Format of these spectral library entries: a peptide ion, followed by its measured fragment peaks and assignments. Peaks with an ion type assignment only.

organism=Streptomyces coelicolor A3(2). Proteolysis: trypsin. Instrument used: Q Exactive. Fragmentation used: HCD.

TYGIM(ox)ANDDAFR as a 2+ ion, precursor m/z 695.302
104.053	26	Imm-M
120.080	72	Imm-F
136.075	289	Imm-Y
143.117	225	GI-CO internal
158.091	73	y1-NH3
171.111	60	GI internal
175.117	299	y1
221.090	48	YG internal
237.121	999	a2
265.116	253	b2
322.137	290	b3
322.181	40	y2
393.219	259	y3
508.248	225	y4
623.271	61	y5
737.313	185	y6
808.354	336	y7
891.389	288	y8-CH4SO
955.383	170	y8
1061.491	270	y10-CH4SO
1125.479	73	y10
Reliability: very strong